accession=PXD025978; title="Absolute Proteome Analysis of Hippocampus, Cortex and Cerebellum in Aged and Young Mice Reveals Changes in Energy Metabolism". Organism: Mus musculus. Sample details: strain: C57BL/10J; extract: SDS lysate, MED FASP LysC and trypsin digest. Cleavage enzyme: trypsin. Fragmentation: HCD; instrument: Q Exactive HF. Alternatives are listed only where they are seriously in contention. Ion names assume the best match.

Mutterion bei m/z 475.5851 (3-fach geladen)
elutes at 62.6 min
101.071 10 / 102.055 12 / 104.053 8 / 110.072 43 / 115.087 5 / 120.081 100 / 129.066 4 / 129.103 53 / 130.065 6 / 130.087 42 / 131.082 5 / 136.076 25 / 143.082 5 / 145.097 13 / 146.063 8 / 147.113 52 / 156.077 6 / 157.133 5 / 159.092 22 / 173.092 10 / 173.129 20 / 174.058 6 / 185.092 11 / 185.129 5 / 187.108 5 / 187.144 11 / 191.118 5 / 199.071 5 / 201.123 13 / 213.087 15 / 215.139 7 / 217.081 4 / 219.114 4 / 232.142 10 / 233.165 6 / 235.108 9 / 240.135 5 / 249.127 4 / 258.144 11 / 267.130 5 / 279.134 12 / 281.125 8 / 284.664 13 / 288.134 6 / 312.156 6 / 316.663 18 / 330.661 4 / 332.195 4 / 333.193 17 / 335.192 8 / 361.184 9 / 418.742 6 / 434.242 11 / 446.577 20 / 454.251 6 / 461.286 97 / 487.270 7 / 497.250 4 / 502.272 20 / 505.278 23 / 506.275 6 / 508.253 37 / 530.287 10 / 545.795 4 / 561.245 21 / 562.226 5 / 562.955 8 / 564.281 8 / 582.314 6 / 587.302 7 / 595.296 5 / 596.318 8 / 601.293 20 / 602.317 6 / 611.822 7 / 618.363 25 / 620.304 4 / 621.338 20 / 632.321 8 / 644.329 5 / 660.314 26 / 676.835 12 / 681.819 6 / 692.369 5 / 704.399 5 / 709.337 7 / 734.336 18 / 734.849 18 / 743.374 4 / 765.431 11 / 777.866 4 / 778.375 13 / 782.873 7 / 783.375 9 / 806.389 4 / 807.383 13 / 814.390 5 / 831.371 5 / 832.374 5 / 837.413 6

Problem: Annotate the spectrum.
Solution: 147.113 -> y1 +K, 333.193 -> y2 +W, 434.242 -> y3 +T, 505.278 -> y4 +A, 618.363 -> y5 +L, 765.431 -> y6 +F, 561.245 -> b4, 281.125 -> b4 2+, 660.314 -> b5 +V, 330.661 -> b5 2+, 807.383 -> b6 +F, 129.103 -> y1-H2O, 130.087 -> y1-NH3, 487.270 -> y4-H2O, 213.087 -> b2-CH4SO, 497.250 -> b4-CH4SO, 596.318 -> b5-CH4SO, 632.321 -> a5, 454.251 -> prec-CH4SO 3+, 332.195 -> int. FLA, 101.071 -> imm Q, 102.055 -> imm E, 104.053 -> imm M, 120.081 -> imm F, 159.092 -> imm W

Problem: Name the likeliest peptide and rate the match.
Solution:
  M[Oxidation]ERQVFLATWK (99%)

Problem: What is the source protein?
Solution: AP-2 complex subunit beta (Ap2b1, Q9DBG3), residues 832 to 842.

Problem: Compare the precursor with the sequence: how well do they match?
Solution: With a calculated m/z of 475.5833, the error comes to +3.7 ppm.